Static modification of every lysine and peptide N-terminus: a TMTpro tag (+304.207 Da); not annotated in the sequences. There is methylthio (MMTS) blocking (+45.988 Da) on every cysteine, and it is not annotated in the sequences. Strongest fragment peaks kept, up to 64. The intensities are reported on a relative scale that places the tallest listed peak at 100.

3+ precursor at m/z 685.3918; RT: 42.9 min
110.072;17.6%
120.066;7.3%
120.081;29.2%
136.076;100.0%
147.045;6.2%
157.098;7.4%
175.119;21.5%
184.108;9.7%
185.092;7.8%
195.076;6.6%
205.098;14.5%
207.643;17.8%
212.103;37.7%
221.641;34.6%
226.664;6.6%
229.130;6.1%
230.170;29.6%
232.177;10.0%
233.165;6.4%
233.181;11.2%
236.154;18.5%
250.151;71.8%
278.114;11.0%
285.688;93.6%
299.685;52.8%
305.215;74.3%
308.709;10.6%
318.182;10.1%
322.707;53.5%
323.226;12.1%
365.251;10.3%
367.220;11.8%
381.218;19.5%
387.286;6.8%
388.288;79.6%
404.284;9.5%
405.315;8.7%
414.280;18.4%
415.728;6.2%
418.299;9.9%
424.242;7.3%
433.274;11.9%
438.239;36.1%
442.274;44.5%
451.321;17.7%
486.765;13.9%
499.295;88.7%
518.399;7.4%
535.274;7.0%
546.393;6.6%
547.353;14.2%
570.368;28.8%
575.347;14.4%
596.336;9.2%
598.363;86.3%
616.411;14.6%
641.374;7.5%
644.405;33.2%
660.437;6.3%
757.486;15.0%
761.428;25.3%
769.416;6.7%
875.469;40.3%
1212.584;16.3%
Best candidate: HGVYNPNKIFGVT [0.98]
Modifications: only the fixed ones; Calculated mass: 2053.1606 Da; Precursor error: -3.4 ppm; Matched intensity: 63%; Bond coverage: 7 of 12; Taxon: Homo sapiens; Measured neutral mass: 2053.154 Da; Specificity: one end was not made by the enzyme; Residues whose order the peaks leave open: N7-V12
Fragment annotation:
136.076: immonium Y
499.295: b_2
598.363: b_3
305.215: whole tag
250.151: b_2 2+
299.685: b_3 2+
442.274: b_1
875.469: b_5
212.103: internal NP
438.239: b_5 2+
221.641: b_1 2+
644.405: internal PNK
120.081: immonium F
570.368: a_3
761.428: b_4
381.218: b_4 2+
414.280: a_1
110.072: immonium H
757.486: internal PNKI
205.098: internal FG
547.353: internal NK
486.765: b_6 2+
278.114: internal YN
318.182: internal IFG
184.108: internal NP-CO
157.098: internal GV
518.399: internal KI-CO
120.066: y_1
535.274: b_7-NH3 2+
546.393: internal KI
660.437: internal NKI

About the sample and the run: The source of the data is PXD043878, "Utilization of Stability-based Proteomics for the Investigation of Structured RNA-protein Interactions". The biological source of the sample is Homo sapiens. The sample was digested using trypsin. Which instrument and fragmentation? Orbitrap Exploris 480 and HCD.